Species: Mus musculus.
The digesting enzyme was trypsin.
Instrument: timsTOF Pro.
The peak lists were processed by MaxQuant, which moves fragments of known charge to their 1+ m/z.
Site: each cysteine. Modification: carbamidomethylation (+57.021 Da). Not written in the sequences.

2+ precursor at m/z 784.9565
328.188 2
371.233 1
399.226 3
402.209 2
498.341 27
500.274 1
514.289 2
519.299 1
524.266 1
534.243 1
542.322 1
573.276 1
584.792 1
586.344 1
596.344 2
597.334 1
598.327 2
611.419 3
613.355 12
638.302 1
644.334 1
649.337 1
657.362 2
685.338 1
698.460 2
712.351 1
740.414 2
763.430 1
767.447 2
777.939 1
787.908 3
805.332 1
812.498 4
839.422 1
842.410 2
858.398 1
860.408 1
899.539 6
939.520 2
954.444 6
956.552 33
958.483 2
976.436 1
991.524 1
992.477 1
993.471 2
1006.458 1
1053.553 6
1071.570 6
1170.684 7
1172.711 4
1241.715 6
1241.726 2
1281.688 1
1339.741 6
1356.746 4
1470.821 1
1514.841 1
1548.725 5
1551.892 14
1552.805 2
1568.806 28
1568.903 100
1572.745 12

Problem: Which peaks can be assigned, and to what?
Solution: 328.188: b3; 399.226: b4; 498.341: y4; 514.289: int(LDAK[hydroxyisobutyryl]); 611.419: y5; 613.355: b5; 698.460: y6; 812.498: y7; 899.539: y8; 939.520: y9-NH3; 956.552: y9; 958.483: b9; 1053.553: b10-H2O; 1071.570: b10; 1170.684: y10; 1241.726: y11; 1281.688: b12; 1339.741: y12-NH3; 1356.746: y12; 1568.903: p

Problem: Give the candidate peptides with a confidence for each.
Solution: VLDAK[hydroxyisobutyryl]GSNSLPLLR [fairly high]